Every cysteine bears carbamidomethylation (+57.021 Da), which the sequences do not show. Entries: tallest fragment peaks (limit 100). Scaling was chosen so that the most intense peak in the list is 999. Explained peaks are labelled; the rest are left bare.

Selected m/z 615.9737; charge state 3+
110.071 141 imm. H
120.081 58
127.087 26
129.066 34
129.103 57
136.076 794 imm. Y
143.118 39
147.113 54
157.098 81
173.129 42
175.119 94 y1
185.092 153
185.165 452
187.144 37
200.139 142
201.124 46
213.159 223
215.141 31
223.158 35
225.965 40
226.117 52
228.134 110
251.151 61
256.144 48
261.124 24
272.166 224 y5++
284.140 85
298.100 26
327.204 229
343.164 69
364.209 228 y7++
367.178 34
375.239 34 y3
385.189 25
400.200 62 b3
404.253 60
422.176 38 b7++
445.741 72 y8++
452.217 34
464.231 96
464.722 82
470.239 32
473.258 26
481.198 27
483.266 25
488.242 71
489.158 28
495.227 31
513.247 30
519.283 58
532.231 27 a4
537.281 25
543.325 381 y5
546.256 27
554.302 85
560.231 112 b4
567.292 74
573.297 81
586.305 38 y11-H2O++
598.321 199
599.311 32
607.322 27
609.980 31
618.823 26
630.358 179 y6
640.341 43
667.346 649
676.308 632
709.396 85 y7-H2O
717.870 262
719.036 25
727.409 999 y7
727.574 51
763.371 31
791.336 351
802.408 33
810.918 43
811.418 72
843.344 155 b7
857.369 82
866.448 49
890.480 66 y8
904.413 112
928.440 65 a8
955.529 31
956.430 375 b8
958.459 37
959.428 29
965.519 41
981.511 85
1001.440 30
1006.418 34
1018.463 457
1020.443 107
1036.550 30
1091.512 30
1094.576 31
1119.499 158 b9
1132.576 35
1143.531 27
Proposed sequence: VYHCPEGLYPSPALSR - firm, 99%
Mods: only the fixed ones
Theoretical neutral mass: 1844.8880 Da
Mass error: +6.1 ppm
Share of listed intensity explained: 38%
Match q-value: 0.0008
Cleavage: one end was not made by the enzyme

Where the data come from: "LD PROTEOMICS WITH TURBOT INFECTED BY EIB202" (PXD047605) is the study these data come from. The biological material was derived from Scophthalmus maximus. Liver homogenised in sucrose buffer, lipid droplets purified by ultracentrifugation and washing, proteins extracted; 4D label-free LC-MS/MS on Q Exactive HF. Conditions of this sample: material: liver lipid droplets; time: 48 hours post-injection; treatment: PBS injection (control). The proteins were cleaved with trypsin. These are HCD spectra acquired on Q Exactive HF.